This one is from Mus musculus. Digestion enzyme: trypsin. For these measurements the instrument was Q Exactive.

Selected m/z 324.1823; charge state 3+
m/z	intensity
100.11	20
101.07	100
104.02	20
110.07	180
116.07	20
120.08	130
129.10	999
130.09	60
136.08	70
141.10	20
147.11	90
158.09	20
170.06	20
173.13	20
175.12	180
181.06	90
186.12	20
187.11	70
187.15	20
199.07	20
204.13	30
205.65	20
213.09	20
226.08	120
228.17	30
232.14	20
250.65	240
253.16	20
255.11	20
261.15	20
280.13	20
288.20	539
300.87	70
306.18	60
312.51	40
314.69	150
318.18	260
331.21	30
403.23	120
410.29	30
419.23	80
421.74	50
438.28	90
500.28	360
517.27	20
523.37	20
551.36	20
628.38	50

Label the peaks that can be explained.
288.20,y2
500.28,y4
318.18,p-H2O+++
250.65,y4++
175.12,y1
314.69,y5++
226.08,b2-H2O
403.23,y3
101.07,a1
306.18,y5-NH3++
421.74,y7++
628.38,y5
228.17,int(VK)
158.09,y1-NH3
213.09,int(PD)

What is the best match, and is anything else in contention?
QDVKPDIR
ID confidence: confident, 99%

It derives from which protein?
Membrane-associated guanylate kinase, WW and PDZ domain-containing protein 2 (Magi2, Q9WVQ1), residues 1077 to 1084 (shared; other genes: 1).

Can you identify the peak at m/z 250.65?
The ion y4++ gives the peak at m/z 250.65; it corresponds to the last 4 residues (PDIR), charge 2+.